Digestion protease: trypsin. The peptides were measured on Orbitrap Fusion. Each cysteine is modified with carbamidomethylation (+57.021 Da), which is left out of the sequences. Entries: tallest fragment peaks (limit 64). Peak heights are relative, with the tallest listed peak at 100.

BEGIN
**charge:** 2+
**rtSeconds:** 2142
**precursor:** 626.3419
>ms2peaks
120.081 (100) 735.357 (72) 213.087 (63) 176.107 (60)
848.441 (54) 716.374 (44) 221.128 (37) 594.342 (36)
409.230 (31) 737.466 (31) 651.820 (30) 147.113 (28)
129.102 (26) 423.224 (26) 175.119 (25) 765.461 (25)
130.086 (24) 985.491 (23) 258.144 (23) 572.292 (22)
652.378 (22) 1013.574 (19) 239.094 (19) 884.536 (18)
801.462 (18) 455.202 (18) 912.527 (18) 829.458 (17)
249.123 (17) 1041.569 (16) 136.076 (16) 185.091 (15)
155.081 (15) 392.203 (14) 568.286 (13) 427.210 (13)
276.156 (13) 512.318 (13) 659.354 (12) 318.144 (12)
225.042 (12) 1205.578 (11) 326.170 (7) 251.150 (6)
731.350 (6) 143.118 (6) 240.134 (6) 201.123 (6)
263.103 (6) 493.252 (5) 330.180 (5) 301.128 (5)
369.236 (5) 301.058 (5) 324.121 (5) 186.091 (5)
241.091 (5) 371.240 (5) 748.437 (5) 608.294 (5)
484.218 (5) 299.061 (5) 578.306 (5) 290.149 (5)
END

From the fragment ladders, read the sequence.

Charge 2+ and m/z 626.3419 put the neutral mass of the precursor at 1250.669 Da.

Take water plus a proton (19.018) as the start and read the y series from the C-terminus:
y1 147.113: +128.095 = K
y2 276.156: +129.043 = E
y3 423.224: +147.068 = F
How far from the last y ion to MH+? 828.45 = a gap of unknown composition

b ladder as read from the N-terminus, with a proton (1.007) as the base:
b(n) 512.318: +511.311 = a gap of unknown composition
b(n) 659.354: +147.036 = M(+15.99)
b(n) 716.374: +57.020 = G
b(n) 829.458: +113.084 = L/I
Going from the last b ion to the whole peptide (MH+ minus water): 404.21 = a gap of unknown composition

Putting the steps together: [gap 511.311]M[Oxidation]GLFEK. This is not a full sequence. Read L as L or I.

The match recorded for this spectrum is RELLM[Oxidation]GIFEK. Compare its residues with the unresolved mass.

Gap 511.311 -> RELL (511.312)
Whole peptide: calculated 1250.669 Da, measured 1250.669.

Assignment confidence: 99%
Peak assignments:
ion	m/z
y1 +K	147.113
y2 +E	276.156
y3 +F	423.224
b4	512.318
b5 +M[Oxidation]	659.354
b5++	330.180
b6 +G	716.374
b7 +I	829.458
y1-H2O	129.102
y1-NH3	130.086
y2-H2O	258.144
b6-CH4SO	652.378
b7-CH4SO	765.461
b8-CH4SO	912.527
b9-CH4SO	1041.569
a3	371.240
a7	801.462
p-CH4SO++	594.342
imm. F	120.081